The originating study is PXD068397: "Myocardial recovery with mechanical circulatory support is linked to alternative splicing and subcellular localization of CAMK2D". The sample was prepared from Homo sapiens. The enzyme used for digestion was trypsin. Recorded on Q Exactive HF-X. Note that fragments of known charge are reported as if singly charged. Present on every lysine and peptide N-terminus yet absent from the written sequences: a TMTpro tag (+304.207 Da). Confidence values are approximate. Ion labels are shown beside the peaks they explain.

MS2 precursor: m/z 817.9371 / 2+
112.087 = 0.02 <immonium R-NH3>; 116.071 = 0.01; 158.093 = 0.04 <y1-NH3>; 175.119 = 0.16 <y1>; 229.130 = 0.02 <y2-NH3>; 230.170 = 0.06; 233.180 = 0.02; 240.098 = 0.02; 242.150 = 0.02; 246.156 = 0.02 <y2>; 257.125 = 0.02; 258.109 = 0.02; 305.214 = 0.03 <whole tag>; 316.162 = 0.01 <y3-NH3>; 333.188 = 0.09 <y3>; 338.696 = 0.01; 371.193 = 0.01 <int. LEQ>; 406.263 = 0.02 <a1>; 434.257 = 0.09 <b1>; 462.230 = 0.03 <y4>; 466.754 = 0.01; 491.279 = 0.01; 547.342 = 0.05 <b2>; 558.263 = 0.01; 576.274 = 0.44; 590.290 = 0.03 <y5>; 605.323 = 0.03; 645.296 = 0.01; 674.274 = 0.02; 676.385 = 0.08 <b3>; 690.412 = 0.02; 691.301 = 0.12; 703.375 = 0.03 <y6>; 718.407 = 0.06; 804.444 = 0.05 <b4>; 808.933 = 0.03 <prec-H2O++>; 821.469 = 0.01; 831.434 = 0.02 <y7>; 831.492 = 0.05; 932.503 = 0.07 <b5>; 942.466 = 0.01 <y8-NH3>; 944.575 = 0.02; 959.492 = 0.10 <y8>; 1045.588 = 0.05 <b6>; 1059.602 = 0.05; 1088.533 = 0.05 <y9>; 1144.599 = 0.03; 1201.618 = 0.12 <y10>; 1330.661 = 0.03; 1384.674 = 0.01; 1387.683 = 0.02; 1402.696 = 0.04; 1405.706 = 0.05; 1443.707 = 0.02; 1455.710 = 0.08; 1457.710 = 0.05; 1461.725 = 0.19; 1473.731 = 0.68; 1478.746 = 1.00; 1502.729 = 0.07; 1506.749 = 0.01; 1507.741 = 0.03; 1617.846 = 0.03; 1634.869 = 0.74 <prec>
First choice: ELEQQLQESAR (secure, 99%)
Mods: only the fixed ones | Formula: C62[13C]7H116N18[15N]2O25 | Precursor error: +0.0 ppm | Matched intensity: 37% | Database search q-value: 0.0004 | Protein match: Pleckstrin homology-like domain family B member 1 (PHLDB1, Q86UU1) | Taxon: Homo sapiens | Measured neutral mass: 1633.860 Da